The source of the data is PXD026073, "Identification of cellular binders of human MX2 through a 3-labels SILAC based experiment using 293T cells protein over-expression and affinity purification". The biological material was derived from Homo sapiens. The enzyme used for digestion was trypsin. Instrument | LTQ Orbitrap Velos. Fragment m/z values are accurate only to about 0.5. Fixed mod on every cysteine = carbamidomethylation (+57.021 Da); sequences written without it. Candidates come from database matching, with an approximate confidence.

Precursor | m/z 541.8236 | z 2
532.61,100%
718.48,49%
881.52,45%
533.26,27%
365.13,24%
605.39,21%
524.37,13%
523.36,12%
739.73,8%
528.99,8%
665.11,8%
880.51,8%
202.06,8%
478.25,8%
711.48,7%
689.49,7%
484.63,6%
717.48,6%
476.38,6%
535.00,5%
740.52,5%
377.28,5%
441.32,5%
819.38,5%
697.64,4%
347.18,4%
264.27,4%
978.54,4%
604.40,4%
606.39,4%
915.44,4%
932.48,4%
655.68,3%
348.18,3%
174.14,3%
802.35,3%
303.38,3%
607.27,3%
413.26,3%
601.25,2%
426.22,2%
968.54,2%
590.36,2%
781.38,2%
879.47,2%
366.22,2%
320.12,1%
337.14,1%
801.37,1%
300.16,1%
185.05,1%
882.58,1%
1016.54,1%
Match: NSYLEVLLK[Label:2H(4)] (very high, 99%)
Error: +0.5 ppm
Source protein: Protein disulfide-isomerase A6 (PDIA6, Q15084)
Measured neutral mass: 1081.633 Da
Residues the ladder does not order: none
Interpreted peaks:
264.27 y2
377.28 y3
476.38 y4
605.39 y5
303.38 y5 2+
718.48 y6
881.52 y7
441.32 y7 2+
968.54 y8
202.06 b2
365.13 b3
478.25 b4
607.27 b5
819.38 b7
932.48 b8
185.05 b2-NH3
347.18 b3-H2O
590.36 b5-NH3
801.37 b7-H2O
802.35 b7-NH3
915.44 b8-NH3
174.14 a2
337.14 a3
532.61 parent-H2O 2+
366.22 b3 iso1
606.39 y5 iso1
882.58 y7 iso1